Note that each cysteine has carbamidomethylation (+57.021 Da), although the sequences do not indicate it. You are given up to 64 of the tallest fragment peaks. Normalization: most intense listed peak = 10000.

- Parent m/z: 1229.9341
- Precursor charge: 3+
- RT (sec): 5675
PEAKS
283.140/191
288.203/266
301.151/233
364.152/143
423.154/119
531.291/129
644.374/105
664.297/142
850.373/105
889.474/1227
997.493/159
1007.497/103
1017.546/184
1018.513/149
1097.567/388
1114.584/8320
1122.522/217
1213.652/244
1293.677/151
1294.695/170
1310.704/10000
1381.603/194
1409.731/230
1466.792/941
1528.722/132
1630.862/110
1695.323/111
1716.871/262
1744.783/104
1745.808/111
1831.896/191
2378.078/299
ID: AQTFDTWSDSELKAYLDSYGVPVPQGSTLNELR (prob. 90%)
Calculated monoisotopic mass: 3686.7740 Da | Bond coverage: 15 of 32 | Protein match: MSC1 protein (SMACR_07332, A0A8S8ZCX6) | Position in protein: 449-481 | Protein's organism: Sordaria macrospora | Residues whose order the peaks leave open: A1-T3, F4-T6, S8-L12, K13-L16, S18-Y19, G20-V21, G26-T28, N30-E31, L32-R33
Labelled peaks: [(283.14, "b3-H2O"), (288.20, "y2"), (301.15, "b3"), (364.15, "internal-TFD"), (423.15, "internal-DSYG"), (531.29, "y4"), (644.37, "y5"), (664.30, "b6"), (850.37, "b7"), (889.47, "y8"), (1017.55, "y9"), (1097.57, "y10-NH3"), (1114.58, "y10"), (1213.65, "y11"), (1293.68, "y12-NH3"), (1310.70, "y12"), (1381.60, "b12"), (1466.79, "y14"), (1716.87, "y16"), (1831.90, "y17"), (2378.08, "b21")]

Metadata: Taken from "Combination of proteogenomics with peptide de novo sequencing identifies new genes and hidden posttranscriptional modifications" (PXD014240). The specimen is from Sordaria macrospora. The protease here was trypsin.